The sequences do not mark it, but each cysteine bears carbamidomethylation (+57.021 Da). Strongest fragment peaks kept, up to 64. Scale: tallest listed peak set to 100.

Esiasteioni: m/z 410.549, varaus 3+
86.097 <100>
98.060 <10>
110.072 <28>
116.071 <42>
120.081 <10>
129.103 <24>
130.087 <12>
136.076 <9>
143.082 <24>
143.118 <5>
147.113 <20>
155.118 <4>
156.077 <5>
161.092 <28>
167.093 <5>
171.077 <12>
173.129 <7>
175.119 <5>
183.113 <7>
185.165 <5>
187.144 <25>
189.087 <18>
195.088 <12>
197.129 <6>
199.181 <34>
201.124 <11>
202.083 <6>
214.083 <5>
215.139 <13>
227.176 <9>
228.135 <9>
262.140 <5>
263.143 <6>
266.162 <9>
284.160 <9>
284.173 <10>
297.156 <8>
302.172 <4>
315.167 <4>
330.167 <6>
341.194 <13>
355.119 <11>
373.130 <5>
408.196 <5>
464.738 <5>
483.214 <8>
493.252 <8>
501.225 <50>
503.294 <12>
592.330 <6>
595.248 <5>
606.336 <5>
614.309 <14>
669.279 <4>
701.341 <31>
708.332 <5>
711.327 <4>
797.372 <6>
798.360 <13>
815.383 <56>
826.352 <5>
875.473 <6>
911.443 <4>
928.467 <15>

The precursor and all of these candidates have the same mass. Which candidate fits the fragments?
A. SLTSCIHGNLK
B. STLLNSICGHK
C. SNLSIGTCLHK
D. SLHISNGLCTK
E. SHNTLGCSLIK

B, sequence STLLNSICGHK.

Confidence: 0.99
Fragment assignments: [(86.097, "L/I immonium"), (110.072, "H immonium"), (129.103, "y(1)-H2O"), (130.087, "y(1)-NH3"), (147.113, "y(1)"), (161.092, "a(2)"), (167.093, "GH-CO internal"), (171.077, "b(2)-H2O"), (173.129, "SI-CO internal"), (183.113, "SI-H2O internal"), (187.144, "TL-CO internal"), (189.087, "b(2)"), (195.088, "GH internal"), (197.129, "TL-H2O internal"), (199.181, "LL-CO internal"), (201.124, "SI internal"), (202.083, "NS internal"), (215.139, "TL internal"), (227.176, "LL internal"), (228.135, "LN internal"), (266.162, "y(2)-H2O"), (284.160, "b(3)-H2O"), (284.173, "y(2)"), (297.156, "LNS-H2O internal"), (302.172, "b(3)"), (315.167, "LNS internal"), (341.194, "y(3)"), (355.119, "CGH internal"), (408.196, "y(7)++"), (464.738, "y(8)++"), (483.214, "y(4)-H2O"), (501.225, "y(4)"), (614.309, "y(5)"), (701.341, "y(6)"), (797.372, "y(7)-H2O"), (798.360, "y(7)-NH3"), (815.383, "y(7)"), (911.443, "y(8)-NH3"), (928.467, "y(8)")]